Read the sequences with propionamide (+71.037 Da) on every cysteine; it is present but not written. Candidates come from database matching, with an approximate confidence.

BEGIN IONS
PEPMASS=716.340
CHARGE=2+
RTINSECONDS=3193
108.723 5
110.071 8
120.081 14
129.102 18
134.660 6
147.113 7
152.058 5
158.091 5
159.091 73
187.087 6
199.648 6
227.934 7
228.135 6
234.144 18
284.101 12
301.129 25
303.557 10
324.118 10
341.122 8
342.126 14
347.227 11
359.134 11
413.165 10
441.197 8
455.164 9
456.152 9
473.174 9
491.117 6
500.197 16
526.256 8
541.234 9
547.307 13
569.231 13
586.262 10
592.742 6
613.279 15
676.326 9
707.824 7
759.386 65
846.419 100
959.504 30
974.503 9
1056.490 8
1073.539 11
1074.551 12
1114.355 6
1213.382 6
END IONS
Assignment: GDWNLSPDAEISK
Certainty: very high, 99%
Other contenders: nothing close
Backbone bonds with an ion: 8 of 12
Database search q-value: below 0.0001
From protein: D-aspartate oxidase (DDO, P31228)
Taxon: Bos taurus
Labelled peaks:
y1 147.113
y2 234.144
y3 347.227
y5 547.307
y7 759.386
y8 846.419
y9 959.504
y10 1073.539
b3 359.134
b4 473.174
b5 586.262
y1-H2O 129.102
b3-H2O 341.122
b4-H2O 455.164
b4-NH3 456.152
b5-NH3 569.231
prec-NH3^2 707.824
internal-NL 228.135
internal-WN 301.129
internal-PDAE 413.165
internal-PDAEIS 613.279
imm W 159.091
y10 M+1 1074.551

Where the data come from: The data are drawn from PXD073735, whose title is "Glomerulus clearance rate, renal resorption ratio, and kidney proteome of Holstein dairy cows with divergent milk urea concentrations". The origin of the sample is Bos taurus. The sample: strain: German Holstein; material: kidney cortex and medulla; medium: total mixed ration, 15% crude protein. The peptides result from digestion with trypsin. The measurements were made on Q Exactive HF.